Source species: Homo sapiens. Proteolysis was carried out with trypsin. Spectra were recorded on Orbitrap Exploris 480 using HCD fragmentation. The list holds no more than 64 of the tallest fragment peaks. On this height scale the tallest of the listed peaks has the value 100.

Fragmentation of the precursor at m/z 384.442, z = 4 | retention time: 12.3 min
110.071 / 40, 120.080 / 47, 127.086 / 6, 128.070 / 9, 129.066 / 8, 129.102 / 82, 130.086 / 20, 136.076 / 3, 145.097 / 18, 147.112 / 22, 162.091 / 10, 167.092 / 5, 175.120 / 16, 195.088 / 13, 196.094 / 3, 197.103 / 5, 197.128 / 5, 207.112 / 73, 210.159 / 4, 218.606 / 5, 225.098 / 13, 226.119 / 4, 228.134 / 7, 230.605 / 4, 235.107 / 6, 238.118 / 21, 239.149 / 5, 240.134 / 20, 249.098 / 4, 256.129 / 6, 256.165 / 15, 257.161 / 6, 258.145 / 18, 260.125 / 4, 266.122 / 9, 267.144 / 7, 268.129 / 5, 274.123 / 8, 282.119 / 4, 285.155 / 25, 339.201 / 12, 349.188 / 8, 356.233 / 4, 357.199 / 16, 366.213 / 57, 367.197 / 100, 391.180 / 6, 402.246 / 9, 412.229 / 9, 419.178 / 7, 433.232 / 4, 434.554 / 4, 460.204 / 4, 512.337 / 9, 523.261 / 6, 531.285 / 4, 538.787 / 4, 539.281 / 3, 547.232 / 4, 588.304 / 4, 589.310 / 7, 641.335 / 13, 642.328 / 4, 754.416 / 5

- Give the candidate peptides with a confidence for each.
  SFSHGHQLTQHQK (99%)

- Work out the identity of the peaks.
  m/z 110.07: Imm-H
m/z 120.08: Imm-F
m/z 129.10: y1-H2O
m/z 130.09: y1-NH3
m/z 147.11: y1
m/z 207.11: a2
m/z 235.11: b2
m/z 257.16: y2-H2O
m/z 258.15: y2-NH3
m/z 282.12: internal SHG
m/z 412.23: y3
m/z 419.18: internal SHGH
m/z 433.23: y7-NH3++
m/z 460.20: internal HGHQ
m/z 523.26: y4-NH3
m/z 538.79: y9++
m/z 641.34: y5
m/z 754.42: y6

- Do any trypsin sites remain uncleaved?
  None present.

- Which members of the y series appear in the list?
  y1, y3, y5, y6 and y9.

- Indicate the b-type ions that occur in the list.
  b2.